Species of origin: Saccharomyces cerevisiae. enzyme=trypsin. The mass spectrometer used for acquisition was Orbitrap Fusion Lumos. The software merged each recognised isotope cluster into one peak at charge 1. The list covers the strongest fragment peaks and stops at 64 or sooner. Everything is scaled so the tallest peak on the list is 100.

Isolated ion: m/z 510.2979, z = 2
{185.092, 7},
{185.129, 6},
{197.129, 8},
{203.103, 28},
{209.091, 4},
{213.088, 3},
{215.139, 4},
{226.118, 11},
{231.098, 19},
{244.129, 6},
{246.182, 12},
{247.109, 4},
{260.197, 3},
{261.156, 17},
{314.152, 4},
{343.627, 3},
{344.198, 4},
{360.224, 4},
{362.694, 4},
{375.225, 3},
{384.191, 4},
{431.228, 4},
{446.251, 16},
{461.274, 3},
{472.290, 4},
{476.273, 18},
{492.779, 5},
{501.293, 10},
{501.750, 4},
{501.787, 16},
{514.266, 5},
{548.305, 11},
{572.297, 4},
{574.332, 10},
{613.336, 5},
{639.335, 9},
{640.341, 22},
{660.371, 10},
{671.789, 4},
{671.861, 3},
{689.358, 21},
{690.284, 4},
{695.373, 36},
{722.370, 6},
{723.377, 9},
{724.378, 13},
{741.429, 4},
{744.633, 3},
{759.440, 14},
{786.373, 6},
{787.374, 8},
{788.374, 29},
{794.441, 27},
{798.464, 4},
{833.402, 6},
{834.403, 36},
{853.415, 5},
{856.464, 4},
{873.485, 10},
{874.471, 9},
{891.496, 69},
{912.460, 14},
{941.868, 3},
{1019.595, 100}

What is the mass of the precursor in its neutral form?
Result 1018.581 Da; calc: (m/z − 1.00728) × 2.

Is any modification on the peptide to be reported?
No.

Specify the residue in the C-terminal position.
K, that is, lysine.

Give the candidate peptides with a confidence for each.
{"KPVFSTVNK": "99%"}

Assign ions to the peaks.
y2-NH3 244.129
y2 261.156
PVF internal 344.198
y3 360.224
PVFS internal 431.228
y8 2+ 446.251
y4 461.274
b4 472.290
prec-H2O 2+ 501.293
prec-NH3 2+ 501.787
y5 548.305
b6 660.371
y6 695.373
b7-H2O 741.429
b7 759.440
y7 794.441
b8-NH3 856.464
b8 873.485
y8-NH3 874.471
y8 891.496
prec 1019.595